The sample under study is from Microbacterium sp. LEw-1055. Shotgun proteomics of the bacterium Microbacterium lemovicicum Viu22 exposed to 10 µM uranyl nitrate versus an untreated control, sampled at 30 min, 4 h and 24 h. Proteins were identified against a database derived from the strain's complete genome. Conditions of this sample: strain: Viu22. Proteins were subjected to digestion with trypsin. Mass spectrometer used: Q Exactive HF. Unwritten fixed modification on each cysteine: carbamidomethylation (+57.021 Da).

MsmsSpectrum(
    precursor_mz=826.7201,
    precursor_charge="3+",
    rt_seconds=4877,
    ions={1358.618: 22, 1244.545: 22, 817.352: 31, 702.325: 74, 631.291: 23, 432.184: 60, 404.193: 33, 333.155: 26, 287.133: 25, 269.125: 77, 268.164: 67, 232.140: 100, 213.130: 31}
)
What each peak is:
| m/z | ion |
|---|---|
| 232.14 | y(2) |
| 631.29 | y(5) |
| 702.33 | y(6) |
| 817.35 | y(7) |
| 1244.55 | y(11) |
| 1358.62 | y(12) |
| 287.13 | b(4) |
| 269.13 | b(4)-H2O |
| 432.18 | b(5)-H2O |
| 268.16 | internal PAV |
| 333.16 | internal FNA |
| 404.19 | internal FNAA |
Peptide candidates: {"AGGTYPAVFNAANEQAVDAFHDGR": 0.90}
Modified residues: none; Error: +1.0 ppm; Cleavages seen: 7 of 23; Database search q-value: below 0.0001; Observed mass: 2477.138 Da; Residues whose order the peaks leave open: A1-T4, Y5-A12, E14-V17, F20-D22, G23-R24